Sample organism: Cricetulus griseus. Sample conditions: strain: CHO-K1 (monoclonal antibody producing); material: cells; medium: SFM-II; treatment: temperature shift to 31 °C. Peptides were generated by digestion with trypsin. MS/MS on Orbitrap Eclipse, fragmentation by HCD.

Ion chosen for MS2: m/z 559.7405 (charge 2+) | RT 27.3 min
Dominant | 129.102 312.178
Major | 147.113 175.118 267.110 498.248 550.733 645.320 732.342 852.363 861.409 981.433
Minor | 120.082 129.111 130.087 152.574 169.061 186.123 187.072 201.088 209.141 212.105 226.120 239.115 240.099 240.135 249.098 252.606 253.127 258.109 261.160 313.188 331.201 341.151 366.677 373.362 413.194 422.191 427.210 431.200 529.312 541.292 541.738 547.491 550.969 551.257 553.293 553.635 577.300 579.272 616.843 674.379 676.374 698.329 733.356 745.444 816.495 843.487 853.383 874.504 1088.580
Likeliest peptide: EGAESFADHR, 90%
PTMs: none; Error: -11.1 ppm; Matched intensity: 36%; Cleavages seen: 8 of 9; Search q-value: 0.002; Protein's organism: Cricetulus griseus
Fragment assignments: 175.118 (y1); 312.178 (y2); 427.210 (y3); 498.248 (y4); 645.320 (y5); 732.342 (y6); 366.677 (y6^2); 431.200 (y7^2); 187.072 (b2); 258.109 (b3); 422.191 (y7-H2O^2); 169.061 (b2-H2O); 240.099 (b3-H2O); 550.733 (precursor-H2O^2); 120.082 (Imm-F)